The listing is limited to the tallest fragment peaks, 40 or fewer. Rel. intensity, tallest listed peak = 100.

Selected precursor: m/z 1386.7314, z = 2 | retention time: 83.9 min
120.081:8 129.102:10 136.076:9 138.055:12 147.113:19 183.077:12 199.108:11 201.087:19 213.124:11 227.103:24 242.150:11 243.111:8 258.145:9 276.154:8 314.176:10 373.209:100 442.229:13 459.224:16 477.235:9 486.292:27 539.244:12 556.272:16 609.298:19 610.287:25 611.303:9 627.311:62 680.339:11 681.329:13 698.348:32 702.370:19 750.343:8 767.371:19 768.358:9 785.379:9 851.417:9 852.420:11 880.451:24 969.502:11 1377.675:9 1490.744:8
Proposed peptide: [Acetyl]-SALQNAASIASLLLTTEC[Carbamidomethyl]AITDIPEK
Confidence in the match: 0.85
Competing matches: something unlisted [0.15]
Chemical formula: C119H202N30O43S; Theoretical neutral mass: 2771.4263 Da; Explained intensity: 80%; Backbone bonds with an ion: 13 of 25; From protein: Chaperonin GroEL (groEL, Q73NH7); Order taken from the database: S1-A2, L3-Q4, I9-A10, S11-L13, L14-I20, T21-D22
Annotation: 129.102 = y1-18, 147.113 = y1, 183.077 = b2-18, 199.108 = PE-28 internal, 201.087 = b2, 227.103 = PE internal, 242.150 = LQ internal, 243.111 = QN internal, 258.145 = y2-18, 276.154 = y2, 373.209 = y3, 442.229 = b4, 486.292 = y4, 539.244 = b5-17, 556.272 = b5, 609.298 = b6-18, 610.287 = b6-17, 627.311 = b6, 680.339 = b7-18, 698.348 = b7, 702.370 = y6, 767.371 = b8-18, 768.358 = b8-17, 785.379 = b8, 880.451 = b9-18, 969.502 = b10, 1490.744 = y13

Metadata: The sample originates from Treponema denticola ATCC 35405. The sample: strain: ATCC 35405. The digest was prepared with trypsin. Instrument and fragmentation method: Q Exactive, HCD.